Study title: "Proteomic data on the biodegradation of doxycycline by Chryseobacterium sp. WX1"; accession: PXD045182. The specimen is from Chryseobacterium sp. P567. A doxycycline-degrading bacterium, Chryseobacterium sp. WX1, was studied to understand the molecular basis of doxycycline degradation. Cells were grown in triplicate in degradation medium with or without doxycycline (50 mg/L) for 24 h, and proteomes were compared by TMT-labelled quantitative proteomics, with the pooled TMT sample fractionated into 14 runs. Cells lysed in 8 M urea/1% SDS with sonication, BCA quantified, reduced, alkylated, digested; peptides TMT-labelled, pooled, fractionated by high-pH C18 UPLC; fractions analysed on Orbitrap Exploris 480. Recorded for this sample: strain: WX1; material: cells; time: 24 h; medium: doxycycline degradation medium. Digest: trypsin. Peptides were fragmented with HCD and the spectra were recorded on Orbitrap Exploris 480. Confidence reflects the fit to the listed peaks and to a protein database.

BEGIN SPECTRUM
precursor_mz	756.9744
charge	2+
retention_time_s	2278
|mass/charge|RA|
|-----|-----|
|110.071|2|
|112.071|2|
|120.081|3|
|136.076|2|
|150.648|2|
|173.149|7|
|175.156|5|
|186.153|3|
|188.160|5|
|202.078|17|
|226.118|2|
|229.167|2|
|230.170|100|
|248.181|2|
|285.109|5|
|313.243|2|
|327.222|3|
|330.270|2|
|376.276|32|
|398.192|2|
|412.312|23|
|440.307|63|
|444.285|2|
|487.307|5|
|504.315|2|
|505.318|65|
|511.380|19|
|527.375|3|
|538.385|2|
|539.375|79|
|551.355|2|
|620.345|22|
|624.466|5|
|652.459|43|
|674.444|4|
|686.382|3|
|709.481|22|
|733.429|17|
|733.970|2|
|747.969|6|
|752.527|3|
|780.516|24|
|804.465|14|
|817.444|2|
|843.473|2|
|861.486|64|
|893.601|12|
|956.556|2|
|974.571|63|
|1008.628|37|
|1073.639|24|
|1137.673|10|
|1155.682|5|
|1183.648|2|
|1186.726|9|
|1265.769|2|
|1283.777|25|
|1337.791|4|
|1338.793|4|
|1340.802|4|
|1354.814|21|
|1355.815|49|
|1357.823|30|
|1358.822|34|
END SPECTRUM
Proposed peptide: [+229.1629]-PLVLGAIDEK[+229.1629] (prob. 0.99)
Mods: a TMT 6/10/11-plex tag on the N-terminus and a TMT 6/10/11-plex tag on K10; Molecular formula: C64[13C]8H123N13[15N]2O19; Share of listed intensity explained: 74%; Cleavages seen: 9 of 9; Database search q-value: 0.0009; Stretches of unproven order: none
What each peak is: cleaved tag 230.17 | b1 327.22 | y1 376.28 | a2 412.31 | b2 440.31 | y2-H2O 487.31 | y2 505.32 | a3 511.38 | b3 539.38 | y3 620.35 | a4 624.47 | b4 652.46 | b5 709.48 | y4 733.43 | p-H2O^2 747.97 | a6 752.53 | b6 780.52 | y5 804.47 | y6-H2O 843.47 | y6 861.49 | b7 893.60 | y7-H2O 956.56 | y7 974.57 | b8 1008.63 | y8 1073.64 | b9 1137.67 | y9 1186.73